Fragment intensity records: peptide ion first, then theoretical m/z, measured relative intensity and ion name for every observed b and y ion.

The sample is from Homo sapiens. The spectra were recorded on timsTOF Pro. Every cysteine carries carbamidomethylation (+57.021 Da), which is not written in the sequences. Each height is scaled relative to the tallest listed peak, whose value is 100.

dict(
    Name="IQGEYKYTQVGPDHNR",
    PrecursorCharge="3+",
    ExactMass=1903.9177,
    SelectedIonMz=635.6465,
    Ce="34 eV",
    peak_mz=np.array([348.165, 426.221, 556.275, 638.300, 695.322, 739.363, 794.390, 832.395, 882.436, 896.424, 922.449, 1023.497, 1111.542, 1186.560]),
    RelativeIntensity=np.array([6, 78, 68, 46, 87, 44, 72, 100, 27, 47, 55, 38, 28, 22]),
    ann=["y6^2", "y3", "b9^2", "y5", "y6", "y12^2", "y7", "y14^2", "b7", "y15^2", "y8", "y9", "b9", "y10"]
)

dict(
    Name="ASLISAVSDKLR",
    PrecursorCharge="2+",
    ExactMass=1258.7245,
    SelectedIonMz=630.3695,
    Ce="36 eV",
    peak_mz=np.array([272.160, 288.203, 416.298, 472.277, 543.314, 618.357, 717.425, 788.462, 875.495, 988.579]),
    RelativeIntensity=np.array([48, 36, 50, 66, 5, 26, 41, 48, 100, 13]),
    ann=["b3", "y2", "y3", "b5", "b6", "y5", "y6", "y7", "y8", "y9"]
)

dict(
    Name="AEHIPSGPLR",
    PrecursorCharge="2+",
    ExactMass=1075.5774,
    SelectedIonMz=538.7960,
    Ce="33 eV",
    peak_mz=np.array([338.146, 385.256, 451.230, 548.283, 626.362, 692.336, 739.446, 876.505]),
    RelativeIntensity=np.array([67, 45, 34, 37, 91, 33, 100, 19]),
    ann=["b3", "y3", "b4", "b5", "y6", "b7", "y7", "y8"]
)

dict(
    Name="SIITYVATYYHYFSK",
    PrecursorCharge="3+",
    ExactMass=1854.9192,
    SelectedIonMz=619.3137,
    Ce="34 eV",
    peak_mz=np.array([314.207, 381.213, 544.277, 681.336, 771.867, 844.399, 1007.462, 1108.510, 1179.547]),
    RelativeIntensity=np.array([56, 100, 34, 96, 98, 25, 59, 21, 48]),
    ann=["b3", "y3", "y4", "y5", "y12^2", "y6", "y7", "y8", "y9"]
)

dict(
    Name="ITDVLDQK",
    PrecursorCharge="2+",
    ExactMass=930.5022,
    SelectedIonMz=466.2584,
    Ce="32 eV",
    peak_mz=np.array([390.198, 503.282, 657.345, 717.378, 818.425]),
    RelativeIntensity=np.array([100, 75, 54, 100, 66]),
    ann=["y3", "y4", "b6", "y6", "y7"]
)

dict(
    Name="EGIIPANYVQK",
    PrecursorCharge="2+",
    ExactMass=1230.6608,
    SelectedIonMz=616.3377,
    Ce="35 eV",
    peak_mz=np.array([300.155, 374.240, 413.239, 651.346, 722.383, 819.436, 932.520, 1045.604, 1102.625]),
    RelativeIntensity=np.array([100, 95, 68, 61, 32, 84, 7, 68, 22]),
    ann=["b3", "y3", "b4", "y5", "y6", "y7", "y8", "y9", "y10"]
)

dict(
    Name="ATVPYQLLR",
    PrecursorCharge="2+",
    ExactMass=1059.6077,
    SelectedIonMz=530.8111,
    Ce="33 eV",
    peak_mz=np.array([401.287, 529.346, 692.409, 789.462, 888.530]),
    RelativeIntensity=np.array([79, 69, 77, 100, 69]),
    ann=["y3", "y4", "y5", "y6", "y7"]
)

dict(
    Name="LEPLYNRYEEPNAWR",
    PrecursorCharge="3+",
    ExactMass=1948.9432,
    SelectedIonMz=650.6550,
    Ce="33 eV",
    peak_mz=np.array([361.198, 643.331, 667.815, 749.347, 805.889, 854.416, 1064.480]),
    RelativeIntensity=np.array([71, 78, 62, 74, 100, 98, 55]),
    ann=["y2", "y5", "y10^2", "y11^2", "y12^2", "y13^2", "y8"]
)

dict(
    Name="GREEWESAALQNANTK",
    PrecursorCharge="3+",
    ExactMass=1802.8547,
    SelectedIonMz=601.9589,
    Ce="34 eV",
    peak_mz=np.array([394.717, 472.215, 547.283, 658.294, 675.342, 686.318, 787.337, 788.426, 859.463, 874.369, 930.500, 945.406, 1016.443, 1017.532]),
    RelativeIntensity=np.array([86, 43, 100, 74, 46, 62, 56, 72, 36, 37, 33, 41, 56, 18]),
    ann=["y7^2", "b4", "y5", "b5", "y6", "b12^2", "b6", "y7", "y8", "b7", "y9", "b8", "b9", "y10"]
)

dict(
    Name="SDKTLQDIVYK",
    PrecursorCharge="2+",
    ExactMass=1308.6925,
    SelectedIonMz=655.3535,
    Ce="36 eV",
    peak_mz=np.array([310.176, 331.161, 409.245, 432.209, 545.293, 637.356, 673.352, 765.414, 788.378, 878.498, 901.463, 979.546, 1000.531, 1163.594]),
    RelativeIntensity=np.array([62, 65, 25, 48, 47, 19, 40, 100, 52, 51, 55, 51, 36, 39]),
    ann=["y2", "b3", "y3", "b4", "b5", "y5", "b6", "y6", "b7", "y7", "b8", "y8", "b9", "b10"]
)